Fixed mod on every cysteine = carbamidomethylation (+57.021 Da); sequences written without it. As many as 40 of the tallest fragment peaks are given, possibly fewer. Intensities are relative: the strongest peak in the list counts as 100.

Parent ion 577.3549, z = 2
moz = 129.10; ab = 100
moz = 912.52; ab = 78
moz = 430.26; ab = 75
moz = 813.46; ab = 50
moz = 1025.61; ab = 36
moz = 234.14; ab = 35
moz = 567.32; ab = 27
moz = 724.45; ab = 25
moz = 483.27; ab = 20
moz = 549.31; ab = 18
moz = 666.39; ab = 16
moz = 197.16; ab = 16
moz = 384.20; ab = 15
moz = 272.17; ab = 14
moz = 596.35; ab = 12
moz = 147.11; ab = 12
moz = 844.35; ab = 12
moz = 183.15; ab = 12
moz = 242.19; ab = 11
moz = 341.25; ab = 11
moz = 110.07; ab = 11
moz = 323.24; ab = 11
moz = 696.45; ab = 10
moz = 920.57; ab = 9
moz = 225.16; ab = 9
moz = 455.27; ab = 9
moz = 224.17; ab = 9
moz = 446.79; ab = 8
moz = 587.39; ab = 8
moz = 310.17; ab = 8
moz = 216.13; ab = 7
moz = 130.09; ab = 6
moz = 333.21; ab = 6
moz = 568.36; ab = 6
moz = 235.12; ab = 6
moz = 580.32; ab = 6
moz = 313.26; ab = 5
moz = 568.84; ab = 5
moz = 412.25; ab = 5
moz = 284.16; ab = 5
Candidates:
1) KLVFVHPVSK (almost certain, 99%)
Modified residues: none
Formula: C56H92N14O12
Intensity explained: 86%
Cleavages seen: 9 of 9
Protein: Ribosomal large subunit pseudouridine synthase D (Fjoh_4712, A5FAQ6)
Location: 202-211
Neutral mass: 1152.695 Da
Peaks accounted for:
moz = 129.10; ab = 100; ion = y1-H2O
moz = 912.52; ab = 78; ion = y8
moz = 430.26; ab = 75; ion = y4
moz = 813.46; ab = 50; ion = y7
moz = 1025.61; ab = 36; ion = y9
moz = 234.14; ab = 35; ion = y2
moz = 567.32; ab = 27; ion = y5
moz = 724.45; ab = 25; ion = b6
moz = 483.27; ab = 20; ion = internal VFVH
moz = 549.31; ab = 18; ion = y5-H2O
moz = 666.39; ab = 16; ion = y6
moz = 197.16; ab = 16; ion = ?
moz = 384.20; ab = 15; ion = internal FVH
moz = 272.17; ab = 14; ion = ?
moz = 596.35; ab = 12; ion = ?
moz = 147.11; ab = 12; ion = y1
moz = 844.35; ab = 12; ion = ?
moz = 183.15; ab = 12; ion = ?
moz = 242.19; ab = 11; ion = b2
moz = 341.25; ab = 11; ion = b3
moz = 110.07; ab = 11; ion = immonium H
moz = 323.24; ab = 11; ion = b3-H2O
moz = 696.45; ab = 10; ion = a6
moz = 920.57; ab = 9; ion = b8
moz = 225.16; ab = 9; ion = b2-NH3
moz = 455.27; ab = 9; ion = ?
moz = 224.17; ab = 9; ion = b2-H2O
moz = 446.79; ab = 8; ion = ?
moz = 587.39; ab = 8; ion = b5
moz = 310.17; ab = 8; ion = ?
moz = 216.13; ab = 7; ion = y2-H2O
moz = 130.09; ab = 6; ion = y1-NH3
moz = 333.21; ab = 6; ion = y3
moz = 568.36; ab = 6; ion = ?
moz = 235.12; ab = 6; ion = internal HP
moz = 580.32; ab = 6; ion = ?
moz = 313.26; ab = 5; ion = a3
moz = 568.84; ab = 5; ion = parent-NH3²⁺
moz = 412.25; ab = 5; ion = y4-H2O
moz = 284.16; ab = 5; ion = internal PVS

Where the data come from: The sample is from Flavobacterium johnsoniae UW101. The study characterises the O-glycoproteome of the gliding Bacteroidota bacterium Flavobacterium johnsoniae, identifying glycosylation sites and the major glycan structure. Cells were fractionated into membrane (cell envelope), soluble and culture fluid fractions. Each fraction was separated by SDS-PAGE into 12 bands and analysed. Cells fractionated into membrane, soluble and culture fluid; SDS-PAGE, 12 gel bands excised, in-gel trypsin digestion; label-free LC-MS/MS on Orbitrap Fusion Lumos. Recorded for this sample: strain: UW101; material: soluble fraction; extract: SDS-PAGE gel bands, trypsin digest. Proteins were digested with trypsin. Source instrument: Orbitrap Fusion Lumos.